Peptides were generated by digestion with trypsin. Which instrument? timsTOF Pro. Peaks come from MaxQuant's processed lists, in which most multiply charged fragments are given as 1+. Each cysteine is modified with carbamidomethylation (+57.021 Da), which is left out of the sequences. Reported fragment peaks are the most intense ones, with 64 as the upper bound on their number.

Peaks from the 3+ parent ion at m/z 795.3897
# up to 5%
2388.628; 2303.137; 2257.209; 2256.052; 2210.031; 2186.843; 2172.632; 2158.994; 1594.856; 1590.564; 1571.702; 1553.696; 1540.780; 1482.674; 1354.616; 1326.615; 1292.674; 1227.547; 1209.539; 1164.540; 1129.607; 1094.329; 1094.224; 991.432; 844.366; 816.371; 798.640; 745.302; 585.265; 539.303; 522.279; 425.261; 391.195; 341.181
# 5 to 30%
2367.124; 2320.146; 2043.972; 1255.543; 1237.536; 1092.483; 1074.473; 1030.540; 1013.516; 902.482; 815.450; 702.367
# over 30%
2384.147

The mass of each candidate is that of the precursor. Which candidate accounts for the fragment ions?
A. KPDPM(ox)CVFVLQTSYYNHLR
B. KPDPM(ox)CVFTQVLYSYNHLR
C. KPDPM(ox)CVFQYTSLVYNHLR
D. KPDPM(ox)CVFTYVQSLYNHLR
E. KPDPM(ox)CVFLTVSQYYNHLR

KPDPM(ox)CVFTYVQSLYNHLR, option D. Matches among the b and y ions: 13 for A, 15 for B, 13 for C, 22 for D and 13 for E.

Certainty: 0.99
Peak annotations: 425.261 is y3 +HLR; 539.303 is y4 +N; 702.367 is y5 +Y; 815.450 is y6 +L; 902.482 is y7 +S; 1030.540 is y8 +Q; 1129.607 is y9 +V; 1292.674 is y10 +Y; 1540.780 is y12 +FT; 2043.972 is y16; 2158.994 is y17 +D; 2256.052 is y18 +P; 341.181 is b3 +KPD; 585.265 is b5 +PM(ox); 745.302 is b6 +C; 844.366 is b7 +V; 991.432 is b8 +F; 1092.483 is b9 +T; 1255.543 is b10 +Y; 1354.616 is b11 +V; 1482.674 is b12 +Q; 2210.031 is b18; 522.279 is y4-17; 1013.516 is y8-17; 1074.473 is b9-18; 1237.536 is b10-18; 816.371 is a7; 1227.547 is a10; 1326.615 is a11; 2384.147 is precursor; 391.195 is int YVQ